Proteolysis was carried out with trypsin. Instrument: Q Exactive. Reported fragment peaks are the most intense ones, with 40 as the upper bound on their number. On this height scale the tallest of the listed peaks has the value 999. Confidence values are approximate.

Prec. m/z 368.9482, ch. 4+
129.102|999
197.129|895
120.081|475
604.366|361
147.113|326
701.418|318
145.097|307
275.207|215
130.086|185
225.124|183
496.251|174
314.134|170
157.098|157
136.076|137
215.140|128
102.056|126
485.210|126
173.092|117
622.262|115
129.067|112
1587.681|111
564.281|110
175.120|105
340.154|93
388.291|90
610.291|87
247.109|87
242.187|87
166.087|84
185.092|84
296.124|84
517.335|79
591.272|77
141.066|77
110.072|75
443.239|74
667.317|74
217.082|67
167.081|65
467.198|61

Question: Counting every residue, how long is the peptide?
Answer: Residues: 13.

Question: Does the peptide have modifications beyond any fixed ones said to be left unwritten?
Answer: None.

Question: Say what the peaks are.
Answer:
147.113	y1
275.207	y2
388.291	y3
517.335	y4
604.366	y5
701.418	y6
129.102	y1-H2O
130.086	y1-NH3
225.124	b2-H2O
340.154	b3-H2O
496.251	b4-H2O
610.291	b5-H2O
667.317	b6-H2O
591.272	b11-NH3++
102.056	a1
215.140	a2
296.124	PSE-H2O internal
314.134	PSE internal

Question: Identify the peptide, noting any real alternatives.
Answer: ELDRNGSPSEIKK (prob. 99%)

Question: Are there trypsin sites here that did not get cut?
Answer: Yes; the enzyme missed 2, after R4 and K12.